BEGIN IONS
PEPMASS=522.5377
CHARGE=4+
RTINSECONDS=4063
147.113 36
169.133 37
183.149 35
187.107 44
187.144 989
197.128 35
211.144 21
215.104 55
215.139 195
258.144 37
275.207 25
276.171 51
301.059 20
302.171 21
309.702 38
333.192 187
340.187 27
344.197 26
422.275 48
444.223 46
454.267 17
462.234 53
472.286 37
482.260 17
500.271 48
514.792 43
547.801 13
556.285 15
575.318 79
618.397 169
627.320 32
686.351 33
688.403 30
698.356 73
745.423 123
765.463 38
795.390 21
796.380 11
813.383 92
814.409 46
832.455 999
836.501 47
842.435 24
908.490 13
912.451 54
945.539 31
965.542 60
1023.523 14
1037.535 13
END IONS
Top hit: VDAANRLGDPLEAFPVFKK
Confidence: almost certain
Alternatives: nothing close
Mods: none
Chemical formula: C96H151N25O27
Matched intensity: 16%
Bonds covered: 10 of 18
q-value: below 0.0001
Neutral mass: 2086.122 Da
Residues the ladder does not order: V1-D2, A3-R6, L7-D9, P10-L11, P15-V16
Peak labels: y1+ at 147.113 | a2+ at 187.107 | b2+ at 215.104 | a3+ at 258.144 | y2+ at 275.207 | y5++ at 309.702 | y3+ at 422.275 | y5+ at 618.397 | b6+ at 627.320 | y6+ at 765.463 | y7+ at 836.501 | b9+ at 912.451 | y8+ at 965.542

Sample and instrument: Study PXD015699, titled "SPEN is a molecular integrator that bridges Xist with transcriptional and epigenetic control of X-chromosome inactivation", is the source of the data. Biological source: Mus musculus. Experimental condition: material: nuclear extract; extract: GFP-trap immunoprecipitate. The peptides result from digestion with trypsin. Recorded with HCD fragmentation (instrument: Q Exactive HF-X).